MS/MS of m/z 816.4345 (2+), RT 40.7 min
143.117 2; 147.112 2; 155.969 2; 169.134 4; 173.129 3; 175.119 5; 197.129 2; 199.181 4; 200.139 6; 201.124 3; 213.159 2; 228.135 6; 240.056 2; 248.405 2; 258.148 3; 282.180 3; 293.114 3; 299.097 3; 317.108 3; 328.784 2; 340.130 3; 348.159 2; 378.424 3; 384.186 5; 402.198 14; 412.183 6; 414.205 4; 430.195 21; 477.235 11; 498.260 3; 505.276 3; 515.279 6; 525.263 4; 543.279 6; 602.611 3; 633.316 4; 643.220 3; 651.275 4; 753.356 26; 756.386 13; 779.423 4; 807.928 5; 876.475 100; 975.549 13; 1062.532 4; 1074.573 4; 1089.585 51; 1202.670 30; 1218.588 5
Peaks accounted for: 147.112 [y1] | 169.134 [int(VP-28)] | 197.129 [int(VP)] | 200.139 [int(IN-28)] | 228.135 [int(IN)] | 299.097 [b4-18] | 317.108 [b4] | 402.198 [a5] | 412.183 [b5-18] | 430.195 [b5] | 515.279 [a6] | 525.263 [b6-18] | 543.279 [b6] | 633.316 [int(PMTFR)] | 756.386 [b8] | 779.423 [y6] | 876.475 [y7] | 975.549 [y8] | 1089.585 [y9] | 1202.670 [y10]
Leading candidate: N[Deamidated]GSGLINVPMTFRPK [0.98]
Elemental formula: C72H118N20O21S
Monoisotopic mass: 1630.8501 Da
Precursor error: +2.7 ppm
Matched intensity: 71%
Bond coverage: 7 of 14
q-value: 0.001
Order not fixed by the main ion series: N1-G4, M10-P14

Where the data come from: Origin (species): Arabidopsis thaliana. The study maps the protein interaction landscape of the plant SnRK1 kinase complex in Arabidopsis. This part holds affinity purification–mass spectrometry runs of GSrhino-tagged SnRK1 subunits and interactors, expressed in cell cultures or seedlings, with some experiments using DSP cross-linking or digitonin. Cleaved with trypsin.